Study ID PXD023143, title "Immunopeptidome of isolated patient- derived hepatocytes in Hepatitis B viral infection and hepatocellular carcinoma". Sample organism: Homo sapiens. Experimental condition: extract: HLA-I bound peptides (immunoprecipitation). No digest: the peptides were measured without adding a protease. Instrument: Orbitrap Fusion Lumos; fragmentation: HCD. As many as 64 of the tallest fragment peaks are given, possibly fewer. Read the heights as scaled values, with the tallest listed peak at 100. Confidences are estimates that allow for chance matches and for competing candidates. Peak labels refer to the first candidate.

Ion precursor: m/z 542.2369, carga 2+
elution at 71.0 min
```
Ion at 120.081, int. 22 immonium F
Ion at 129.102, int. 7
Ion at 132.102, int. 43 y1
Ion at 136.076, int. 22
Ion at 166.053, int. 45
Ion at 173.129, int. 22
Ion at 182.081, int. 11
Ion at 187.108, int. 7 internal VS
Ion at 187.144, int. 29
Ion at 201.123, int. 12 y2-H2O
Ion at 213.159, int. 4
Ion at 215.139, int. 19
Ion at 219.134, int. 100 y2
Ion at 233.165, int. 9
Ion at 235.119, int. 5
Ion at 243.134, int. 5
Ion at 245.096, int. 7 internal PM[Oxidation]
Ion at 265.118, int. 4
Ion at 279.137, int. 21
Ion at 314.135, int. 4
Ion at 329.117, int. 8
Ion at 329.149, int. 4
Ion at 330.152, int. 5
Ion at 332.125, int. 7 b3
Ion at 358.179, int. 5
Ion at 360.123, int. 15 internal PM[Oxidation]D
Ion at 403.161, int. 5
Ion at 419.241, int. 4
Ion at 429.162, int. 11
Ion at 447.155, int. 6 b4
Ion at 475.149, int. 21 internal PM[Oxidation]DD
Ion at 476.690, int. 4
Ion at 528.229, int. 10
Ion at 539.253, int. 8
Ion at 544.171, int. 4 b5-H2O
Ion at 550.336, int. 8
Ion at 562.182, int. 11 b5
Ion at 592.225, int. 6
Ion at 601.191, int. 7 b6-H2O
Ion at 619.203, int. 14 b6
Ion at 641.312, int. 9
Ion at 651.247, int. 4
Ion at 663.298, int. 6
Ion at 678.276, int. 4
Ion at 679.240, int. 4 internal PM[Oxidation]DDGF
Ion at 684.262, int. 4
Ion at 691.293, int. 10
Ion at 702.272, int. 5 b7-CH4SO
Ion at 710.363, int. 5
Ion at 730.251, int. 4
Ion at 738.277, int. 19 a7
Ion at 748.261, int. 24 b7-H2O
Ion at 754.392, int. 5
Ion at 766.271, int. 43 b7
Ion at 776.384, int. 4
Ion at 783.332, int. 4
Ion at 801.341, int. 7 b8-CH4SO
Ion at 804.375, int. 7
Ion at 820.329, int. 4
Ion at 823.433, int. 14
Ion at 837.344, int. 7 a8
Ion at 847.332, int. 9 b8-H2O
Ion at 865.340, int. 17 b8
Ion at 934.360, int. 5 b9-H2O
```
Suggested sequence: SPM[Oxidation]DDGFVSL (confidence 0.99)
Mods: oxidation on M3 | Chemical formula: C46H70N10O18S | Calculated monoisotopic mass: 1082.4590 Da | Mass error: +0.2 ppm | Intensity explained: 53% | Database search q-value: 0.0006 | Observed mass: 1082.459 Da | Order not fixed by the main ion series: S1-M3